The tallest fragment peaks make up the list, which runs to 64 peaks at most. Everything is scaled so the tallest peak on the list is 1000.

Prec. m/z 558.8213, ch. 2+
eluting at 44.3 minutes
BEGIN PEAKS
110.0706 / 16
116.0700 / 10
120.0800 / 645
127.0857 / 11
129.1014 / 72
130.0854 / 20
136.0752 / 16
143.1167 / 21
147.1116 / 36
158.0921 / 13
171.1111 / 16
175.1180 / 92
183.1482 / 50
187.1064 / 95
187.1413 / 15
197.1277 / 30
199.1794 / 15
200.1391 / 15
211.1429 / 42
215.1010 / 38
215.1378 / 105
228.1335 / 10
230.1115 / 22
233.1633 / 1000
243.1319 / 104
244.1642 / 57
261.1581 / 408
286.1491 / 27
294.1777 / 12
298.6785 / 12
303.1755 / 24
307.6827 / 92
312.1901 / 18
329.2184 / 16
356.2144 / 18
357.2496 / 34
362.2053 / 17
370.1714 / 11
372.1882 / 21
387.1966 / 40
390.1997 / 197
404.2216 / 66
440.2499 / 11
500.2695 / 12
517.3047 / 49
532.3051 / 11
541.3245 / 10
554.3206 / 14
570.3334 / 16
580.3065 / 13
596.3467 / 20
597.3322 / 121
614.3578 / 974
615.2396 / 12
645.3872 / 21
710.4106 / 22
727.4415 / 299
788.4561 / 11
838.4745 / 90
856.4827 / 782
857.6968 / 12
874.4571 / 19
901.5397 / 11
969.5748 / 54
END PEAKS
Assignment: FIELPLTQR
Confidence in the match: 0.99
Cleavages seen: 8 of 8
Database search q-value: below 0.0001
From protein: rRNA N(6)-adenosine-methyltransferase ZCCHC4 (ZCCHC4, Q9H5U6)
Protein's organism: Homo sapiens
Measured neutral mass: 1115.628 Da
Residues the ladder does not order: none
Assignments: {"immonium F": 120.08, "y_1-NH3": 158.09, "y_1": 175.12, "int(LP-CO)": 183.15, "int(LT-CO)": 187.14, "int(LT-H2O)": 197.13, "int(LP)": 211.14, "int(LT)": 215.14, "int(TQ)": 230.11, "a_2": 233.16, "int(IE)": 243.13, "b_2": 261.16, "y_2-NH3": 286.15, "int(PLT-H2O)": 294.18, "y_5-H2O^2": 298.68, "y_2": 303.18, "y_5^2": 307.68, "int(PLT)": 312.19, "int(IEL)": 356.21, "a_3": 362.21, "b_3-H2O": 372.19, "y_3-NH3": 387.20, "b_3": 390.20, "y_3": 404.22, "int(PLTQ)": 440.25, "y_4": 517.30, "y_5-H2O": 596.35, "y_5-NH3": 597.33, "y_5": 614.36, "y_6-NH3": 710.41, "y_6": 727.44, "y_7-H2O": 838.47, "y_7": 856.48, "y_8": 969.57}

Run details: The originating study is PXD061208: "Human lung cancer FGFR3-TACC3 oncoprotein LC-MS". Origin (species): Homo sapiens. Recorded for this sample: strain: A549; material: cell lysate immunoprecipitate; extract: anti-FLAG immunoprecipitation. The digest was prepared with trypsin. Run on Orbitrap Exploris 480, fragmented with HCD.